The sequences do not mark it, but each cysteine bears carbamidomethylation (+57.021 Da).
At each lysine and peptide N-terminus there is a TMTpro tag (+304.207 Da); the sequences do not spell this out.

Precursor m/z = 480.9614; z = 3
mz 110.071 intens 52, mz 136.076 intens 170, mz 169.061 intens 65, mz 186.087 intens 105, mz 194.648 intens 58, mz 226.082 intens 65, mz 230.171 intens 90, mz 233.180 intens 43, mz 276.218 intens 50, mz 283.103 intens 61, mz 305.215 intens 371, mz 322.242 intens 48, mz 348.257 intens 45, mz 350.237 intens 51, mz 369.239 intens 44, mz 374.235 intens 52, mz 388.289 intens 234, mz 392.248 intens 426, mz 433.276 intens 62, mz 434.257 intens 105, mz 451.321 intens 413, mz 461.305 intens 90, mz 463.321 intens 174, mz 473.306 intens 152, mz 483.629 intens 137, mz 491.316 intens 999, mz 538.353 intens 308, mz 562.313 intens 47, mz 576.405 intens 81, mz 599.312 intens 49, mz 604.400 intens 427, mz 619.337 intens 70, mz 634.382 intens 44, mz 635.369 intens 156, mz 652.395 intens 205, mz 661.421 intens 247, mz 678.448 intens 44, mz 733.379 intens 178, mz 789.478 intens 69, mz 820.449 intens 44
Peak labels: 451.32 (y1 +K), 538.35 (y2 +S), 652.40 (y3 +N), 392.25 (b1 +S), 491.32 (b2 +V), 604.40 (b3 +L), 661.42 (b4 +G), 789.48 (b5 +Q), 634.38 (y3-H2O), 635.37 (y3-NH3), 820.45 (y5-NH3), 473.31 (b2-H2O), 463.32 (a2), 576.41 (a3), 186.09 (int. GQ), 305.22 (tag ion)
Proposed sequence: SVLGQNSK [99%]
Modifications: only the fixed ones; Formula: C50[13C]14H111N13[15N]4O19; Calculated mass: 1439.8593 Da; Intensity explained: 69%; Bond coverage: 7 of 7; From protein: Outer kinetochore KNL1 complex subunit KNL1 (KNL1, Q8NG31); Organism: Homo sapiens; Observed mass: 1439.862 Da

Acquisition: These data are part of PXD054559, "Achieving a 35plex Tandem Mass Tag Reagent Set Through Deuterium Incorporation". Sampled organism(s): Homo sapiens. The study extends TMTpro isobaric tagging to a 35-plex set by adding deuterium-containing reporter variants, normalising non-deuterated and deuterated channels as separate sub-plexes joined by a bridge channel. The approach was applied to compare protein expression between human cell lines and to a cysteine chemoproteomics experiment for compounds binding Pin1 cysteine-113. The sample: material: cells. Proteins were digested with trypsin. Fragmentation | HCD.